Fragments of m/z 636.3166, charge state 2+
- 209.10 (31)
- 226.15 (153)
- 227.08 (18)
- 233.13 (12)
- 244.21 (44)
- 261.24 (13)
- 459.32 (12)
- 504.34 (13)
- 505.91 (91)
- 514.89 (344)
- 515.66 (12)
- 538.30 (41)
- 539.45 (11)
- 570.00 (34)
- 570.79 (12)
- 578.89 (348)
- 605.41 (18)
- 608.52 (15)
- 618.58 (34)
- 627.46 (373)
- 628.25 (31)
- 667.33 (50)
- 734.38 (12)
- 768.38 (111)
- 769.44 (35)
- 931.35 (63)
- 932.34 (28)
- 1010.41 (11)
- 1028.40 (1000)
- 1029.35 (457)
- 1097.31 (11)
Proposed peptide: DKPYTESYLR 99%
Modified residues: none
Molecular formula: C57H86N14O19
Explained intensity: 93%
From protein: Zasp-like motif domain-containing protein (BEMITA_LOCUS12184, A0A9P0AMC1)
Location: 20-29
Taxon: Bemisia tabaci
Observed mass: 1270.619 Da
Residues the ladder does not order: S7-R10
Annotation:
226.15 → b2-18
244.21 → b2
505.91 → y8-18^2+
514.89 → y8^2+
538.30 → y4
539.45 → y4 isotope
570.00 → y9-18^2+
578.89 → y9^2+
627.46 → prec-18^2+
667.33 → y5
734.38 → b6
768.38 → y6
769.44 → y6 isotope
931.35 → y7
932.34 → y7 isotope
1028.40 → y8
1029.35 → y8 isotope

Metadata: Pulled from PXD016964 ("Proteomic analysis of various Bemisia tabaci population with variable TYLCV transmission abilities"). The sample derives from Bemisia tabaci. Cleavage enzyme: trypsin. Mass spectrometer: LTQ Orbitrap Velos. Expect fragment mass errors of up to 0.5 m/z.